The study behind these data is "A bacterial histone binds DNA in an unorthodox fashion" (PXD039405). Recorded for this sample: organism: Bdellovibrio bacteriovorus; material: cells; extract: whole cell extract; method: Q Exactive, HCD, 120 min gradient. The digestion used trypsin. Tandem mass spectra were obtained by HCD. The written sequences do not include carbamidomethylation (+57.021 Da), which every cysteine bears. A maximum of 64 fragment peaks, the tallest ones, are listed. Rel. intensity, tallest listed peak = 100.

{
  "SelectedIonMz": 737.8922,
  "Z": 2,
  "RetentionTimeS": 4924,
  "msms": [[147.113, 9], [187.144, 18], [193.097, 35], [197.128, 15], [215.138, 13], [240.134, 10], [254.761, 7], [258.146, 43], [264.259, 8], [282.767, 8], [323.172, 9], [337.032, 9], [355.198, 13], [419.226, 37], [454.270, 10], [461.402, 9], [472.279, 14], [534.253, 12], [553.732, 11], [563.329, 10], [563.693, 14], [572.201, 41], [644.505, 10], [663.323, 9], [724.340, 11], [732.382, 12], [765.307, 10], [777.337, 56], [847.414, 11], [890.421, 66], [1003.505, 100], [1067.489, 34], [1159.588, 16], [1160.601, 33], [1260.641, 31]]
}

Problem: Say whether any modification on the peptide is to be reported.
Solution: The answer is no.

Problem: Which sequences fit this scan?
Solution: ITTGVLLNEDGSQK [0.99]

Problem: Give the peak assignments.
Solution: 147.113 -> y1, 187.144 -> a2, 197.128 -> b2-18, 215.138 -> b2, 258.146 -> y2-17, 355.198 -> b4-18, 419.226 -> y4, 454.270 -> b5-18, 472.279 -> b5, 534.253 -> y5, 777.337 -> y7, 890.421 -> y8, 1003.505 -> y9, 1159.588 -> y11, 1260.641 -> y12

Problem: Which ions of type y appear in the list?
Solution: y1, y4, y5, y7, y8, y9, y11 and y12.

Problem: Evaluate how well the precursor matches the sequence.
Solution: Expected m/z 737.8910; deviation +1.6 ppm.

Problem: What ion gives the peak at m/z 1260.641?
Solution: m/z 1260.641: y12, the last 12 residues (TGVLLNEDGSQK), charge 1+.